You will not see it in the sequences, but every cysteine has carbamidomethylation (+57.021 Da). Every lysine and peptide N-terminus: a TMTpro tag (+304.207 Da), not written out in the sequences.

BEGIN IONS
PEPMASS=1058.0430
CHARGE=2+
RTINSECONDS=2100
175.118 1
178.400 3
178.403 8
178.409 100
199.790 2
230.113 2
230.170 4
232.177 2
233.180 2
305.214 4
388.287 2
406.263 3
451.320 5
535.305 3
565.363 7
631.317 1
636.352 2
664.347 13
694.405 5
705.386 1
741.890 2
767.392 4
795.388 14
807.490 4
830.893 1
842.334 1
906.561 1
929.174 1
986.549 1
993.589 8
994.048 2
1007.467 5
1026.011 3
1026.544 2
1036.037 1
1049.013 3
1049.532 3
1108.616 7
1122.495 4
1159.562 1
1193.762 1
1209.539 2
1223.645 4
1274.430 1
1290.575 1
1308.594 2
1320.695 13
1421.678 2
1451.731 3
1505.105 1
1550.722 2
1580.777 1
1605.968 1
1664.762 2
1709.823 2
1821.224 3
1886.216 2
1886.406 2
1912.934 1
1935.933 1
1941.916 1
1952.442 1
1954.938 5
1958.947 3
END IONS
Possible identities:
1) TEEMPN[Deamidated]DSVLENK (0.99)
Chemical formula: C77[13C]14H149N17[15N]4O33S
Calculated mass: 2114.0698 Da
Precursor mass error: +0.8 ppm
Explained intensity: 42%
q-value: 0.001
From protein: Nuclear autoantigenic sperm protein (NASP, P49321)
Location: 490-502
Neutral mass: 2114.071 Da
Order not fixed by the main ion series: none
Annotated peaks: tag ion = 305.214, b1 = 406.263, y1 = 451.320, b2 = 535.305, y2 = 565.363, a3 = 636.352, b3 = 664.347, y3 = 694.405, a4 = 767.392, b4 = 795.388, y4 = 807.490, y5 = 906.561, y6 = 993.589, b6 = 1007.467, prec-NH3++ = 1049.532, y7 = 1108.616, b7 = 1122.495, y8 = 1223.645, b9-H2O = 1290.575, b9 = 1308.594, y9 = 1320.695, b10 = 1421.678, y10 = 1451.731, b11 = 1550.722, y11 = 1580.777, b12 = 1664.762, y12 = 1709.823

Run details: Source species: Homo sapiens. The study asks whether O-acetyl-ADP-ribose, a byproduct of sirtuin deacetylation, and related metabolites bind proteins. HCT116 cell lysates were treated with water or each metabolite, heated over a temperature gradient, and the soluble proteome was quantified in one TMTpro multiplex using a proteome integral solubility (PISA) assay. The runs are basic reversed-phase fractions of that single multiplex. Protease: trypsin. Spectra from Orbitrap Fusion Lumos, fragmentation method HCD.